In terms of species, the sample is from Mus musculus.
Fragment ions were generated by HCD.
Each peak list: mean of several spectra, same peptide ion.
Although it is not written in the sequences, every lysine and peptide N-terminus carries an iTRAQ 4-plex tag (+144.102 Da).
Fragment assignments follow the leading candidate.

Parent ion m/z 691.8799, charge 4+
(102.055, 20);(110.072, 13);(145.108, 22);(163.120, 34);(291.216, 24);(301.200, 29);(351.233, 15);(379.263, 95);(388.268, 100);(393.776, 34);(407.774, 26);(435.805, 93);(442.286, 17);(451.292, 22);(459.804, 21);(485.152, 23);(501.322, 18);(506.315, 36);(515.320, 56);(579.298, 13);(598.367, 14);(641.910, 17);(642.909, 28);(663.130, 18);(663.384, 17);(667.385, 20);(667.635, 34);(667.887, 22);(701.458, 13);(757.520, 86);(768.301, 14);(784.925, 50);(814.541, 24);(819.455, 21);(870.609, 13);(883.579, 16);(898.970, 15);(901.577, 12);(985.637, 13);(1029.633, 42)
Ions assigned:
| m/z | ion |
|---|---|
| 291.216 | y1 |
| 388.268 | y2 |
| 757.520 | y4 |
| 379.263 | y4^2 |
| 870.609 | y5 |
| 435.805 | y5^2 |
| 985.637 | y6 |
| 579.298 | y12^3 |
| 701.458 | b4 |
| 351.233 | b4^2 |
| 814.541 | b5 |
| 407.774 | b5^2 |
| 901.577 | b6 |
| 451.292 | b6^2 |
| 1029.633 | b7 |
| 515.320 | b7^2 |
| 663.384 | y9-NH3^2 |
| 819.455 | y12-H3PO4^2 |
| 442.286 | b6-H2O^2 |
| 506.315 | b7-H2O^2 |
| 898.970 | b14-H3PO4^2 |
| 667.385 | prec-H3PO4^4 |
| 598.367 | internal-DIPK |
| 102.055 | imm E |
| 145.108 | whole tag |
| 667.635 | prec-H3PO4^4 isotope |
| 667.887 | prec-H3PO4^4 2nd isotope |
Top hit: LKNGLSQPS[Phospho]EEEVDIPKPK (prob. 99%)
PTMs: phosphorylation on S9; Bonds covered: 9 of 18; Source protein: Nucleolar RNA helicase 2 (Ddx21, Q9JIK5); Protein positions: 184-202